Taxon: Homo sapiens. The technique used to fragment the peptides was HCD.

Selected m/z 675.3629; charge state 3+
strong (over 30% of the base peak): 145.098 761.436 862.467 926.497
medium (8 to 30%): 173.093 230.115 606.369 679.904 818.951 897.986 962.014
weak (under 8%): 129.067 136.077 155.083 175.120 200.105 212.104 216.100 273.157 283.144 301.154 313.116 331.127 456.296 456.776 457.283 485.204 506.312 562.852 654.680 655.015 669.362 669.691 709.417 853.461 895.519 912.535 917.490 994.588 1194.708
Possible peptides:
1. TAGASDYFSLVSVNRPALR (99%)
PTMs: none; Calculated monoisotopic mass: 2023.0487 Da; Precursor mass error: +9.0 ppm; Matched intensity: 98%; Cleavages seen: 13 of 18; From protein: Cadherin-related family member 5 (CDHR5, Q9HBB8); Observed mass: 2023.067 Da
Matched peaks:
  129.07 int. AG
  136.08 immonium Y
  145.10 a2
  155.08 b2-H2O
  173.09 b2
  175.12 y1
  200.11 int. AGA
  212.10 b3-H2O
  216.10 int. GAS
  230.12 b3
  273.16 a4
  283.14 b4-H2O
  301.15 b4
  331.13 int. GASD
  456.30 y4
  456.78 y8^2+
  485.20 b6-H2O
  506.31 y9^2+
  562.85 y10^2+
  606.37 y11^2+
  669.36 p-H2O^3+
  669.69 p-NH3^3+
  679.90 y12^2+
  709.42 y6-NH3
  761.44 y13^2+
  818.95 y14^2+
  853.46 y15-H2O^2+
  862.47 y15^2+
  895.52 y8-NH3
  897.99 y16^2+
  917.49 y17-H2O^2+
  926.50 y17^2+
  962.01 y18^2+
  994.59 y9-NH3
  1194.71 y11-NH3